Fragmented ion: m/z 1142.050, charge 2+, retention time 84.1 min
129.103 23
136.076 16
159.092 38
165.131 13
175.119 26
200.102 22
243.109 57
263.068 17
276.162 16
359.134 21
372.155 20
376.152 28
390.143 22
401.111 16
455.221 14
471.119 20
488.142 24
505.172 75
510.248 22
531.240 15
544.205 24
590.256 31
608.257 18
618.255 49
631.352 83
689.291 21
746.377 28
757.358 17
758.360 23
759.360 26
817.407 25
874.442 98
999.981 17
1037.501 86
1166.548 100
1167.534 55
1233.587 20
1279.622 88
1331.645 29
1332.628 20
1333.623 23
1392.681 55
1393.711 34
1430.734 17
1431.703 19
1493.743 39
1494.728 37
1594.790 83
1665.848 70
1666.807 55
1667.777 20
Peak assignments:
- 175.119: y1 +R
- 276.162: y2 +T
- 631.352: y6
- 746.377: y7 +D
- 817.407: y8 +A
- 874.442: y9 +G
- 1037.501: y10 +Y
- 1166.548: y11 +E
- 1279.622: y12 +L
- 1493.743: y14 +TL
- 1594.790: y15 +T
- 1665.848: y16 +A
- 243.109: b2 +NQ
- 390.143: b3 +M[Oxidation]
- 505.172: b4 +D
- 618.255: b5 +I
- 689.291: b6 +A
- 510.248: y10-H2O++
- 488.142: b4-NH3
- 590.256: a5
- 263.068: int M[Oxidation]D
- 376.152: int M[Oxidation]DI
- 136.076: imm Y
What it could be:
* NQM[Oxidation]DIATTLLEYGADANAVTR 0.99
Modifications: oxidation on M3 | Molecular formula: C95H155N27O36S | Monoisotopic mass: 2282.0849 Da | Cleavages seen: 15 of 20 | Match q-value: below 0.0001 | Source protein: Ankyrin-3 (ANK3, Q12955) | Position in protein: 642-662 | Protein's organism: Homo sapiens | Neutral mass: 2282.085 Da

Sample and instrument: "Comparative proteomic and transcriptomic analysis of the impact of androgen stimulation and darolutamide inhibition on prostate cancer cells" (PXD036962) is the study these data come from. The sample analysed here came from Homo sapiens. Experimental condition: strain: VCaP; material: prostate cancer cell line. The proteins were cleaved with trypsin. MS2 spectra: HCD, acquired on Q Exactive Plus.